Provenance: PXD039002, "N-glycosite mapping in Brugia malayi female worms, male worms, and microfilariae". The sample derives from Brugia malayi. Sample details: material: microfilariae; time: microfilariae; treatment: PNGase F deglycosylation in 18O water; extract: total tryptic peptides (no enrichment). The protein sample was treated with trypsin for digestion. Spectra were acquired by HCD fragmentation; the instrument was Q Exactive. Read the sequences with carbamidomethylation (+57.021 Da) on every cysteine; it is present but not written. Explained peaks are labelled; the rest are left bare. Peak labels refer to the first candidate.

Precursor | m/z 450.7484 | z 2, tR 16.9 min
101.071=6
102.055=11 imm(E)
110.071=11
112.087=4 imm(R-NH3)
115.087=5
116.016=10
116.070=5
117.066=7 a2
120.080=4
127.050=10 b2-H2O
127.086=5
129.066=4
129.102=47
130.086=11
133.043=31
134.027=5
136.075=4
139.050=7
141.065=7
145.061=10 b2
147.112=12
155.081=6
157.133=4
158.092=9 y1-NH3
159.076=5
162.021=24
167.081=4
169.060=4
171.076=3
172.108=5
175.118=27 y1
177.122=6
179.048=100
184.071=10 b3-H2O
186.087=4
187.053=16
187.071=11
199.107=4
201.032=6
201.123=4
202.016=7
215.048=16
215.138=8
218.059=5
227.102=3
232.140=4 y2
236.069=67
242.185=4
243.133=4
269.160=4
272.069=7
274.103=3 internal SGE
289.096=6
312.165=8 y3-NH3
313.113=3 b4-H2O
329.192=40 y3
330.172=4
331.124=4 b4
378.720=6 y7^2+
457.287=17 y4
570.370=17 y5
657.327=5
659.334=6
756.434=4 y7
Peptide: GSGELKPGR
Reliability: near certain
Also possible: none found
Modified residues: none
Precursor error: -0.3 ppm
Intensity explained: 27%
Backbone bonds with an ion: 6 of 8
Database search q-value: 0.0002
Source protein: Bm5768 (Bm5768, A0A0K0JKA0)
Protein positions: 86-94
Precursor neutral mass: 899.482 Da
Order taken from the database: G1-S2, G3-E4